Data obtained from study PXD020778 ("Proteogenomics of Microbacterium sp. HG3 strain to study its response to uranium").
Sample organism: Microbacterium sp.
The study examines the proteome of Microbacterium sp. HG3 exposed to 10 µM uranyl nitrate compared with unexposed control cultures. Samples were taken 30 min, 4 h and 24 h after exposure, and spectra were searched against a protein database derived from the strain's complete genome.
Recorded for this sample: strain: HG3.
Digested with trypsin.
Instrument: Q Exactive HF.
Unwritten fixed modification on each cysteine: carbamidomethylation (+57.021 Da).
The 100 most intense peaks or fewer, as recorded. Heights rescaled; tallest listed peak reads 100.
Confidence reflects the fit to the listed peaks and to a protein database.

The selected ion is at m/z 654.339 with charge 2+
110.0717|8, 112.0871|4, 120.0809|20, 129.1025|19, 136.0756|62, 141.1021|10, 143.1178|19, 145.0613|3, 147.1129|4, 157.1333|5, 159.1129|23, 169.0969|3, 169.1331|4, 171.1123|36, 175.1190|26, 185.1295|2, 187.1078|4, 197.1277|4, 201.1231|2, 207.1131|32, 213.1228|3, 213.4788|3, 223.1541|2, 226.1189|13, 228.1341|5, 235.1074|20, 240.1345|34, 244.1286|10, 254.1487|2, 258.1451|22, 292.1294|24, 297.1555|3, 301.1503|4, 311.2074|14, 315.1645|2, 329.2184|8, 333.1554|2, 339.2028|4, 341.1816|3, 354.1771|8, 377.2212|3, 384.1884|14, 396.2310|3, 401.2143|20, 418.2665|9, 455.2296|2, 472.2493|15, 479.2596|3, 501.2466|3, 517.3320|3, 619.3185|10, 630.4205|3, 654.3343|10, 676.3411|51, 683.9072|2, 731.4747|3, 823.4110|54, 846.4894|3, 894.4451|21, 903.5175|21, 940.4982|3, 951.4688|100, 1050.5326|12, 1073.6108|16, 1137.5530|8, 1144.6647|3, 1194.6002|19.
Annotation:
175.1190,y1 +R
401.2143,y3 +PE
472.2493,y4 +A
619.3185,y5 +F
676.3411,y6 +G
823.4110,y7 +F
894.4451,y8 +A
951.4688,y9 +G
1050.5326,y10 +V
1194.6002,y12 +GS
171.1123,b2 +IG
258.1451,b3 +S
384.1884,y3-NH3
455.2296,y4-NH3
240.1345,b3-H2O
339.2028,b4-H2O
143.1178,a2
141.1021,AP-CO internal
145.0613,GS internal
159.1129,SV-CO internal
169.0969,AP internal
187.1078,SV internal
226.1189,GSV-H2O internal
228.1341,VGA internal
244.1286,GSV internal
301.1503,GSVG internal
315.1645,SVGA internal
333.1554,GAFG internal
112.0871,imm(R-NH3)
120.0809,imm(F)
Ranked matches: {"IGSVGAFGFAPER": "99%"}
Calculated monoisotopic mass: 1306.6670 Da
Share of listed intensity explained: 63%
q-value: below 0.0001
Order not shown by the fragments: P11-E12
Probable second peptide in the scan: YAGLGDTIVATVK (2+, m/z 654.36): y1 147.1129, b2 235.1074, b3 292.1294, y4 418.2665, y5 517.3320, y6 630.4205, y8 846.4894, y9 903.5175, y12 1144.6647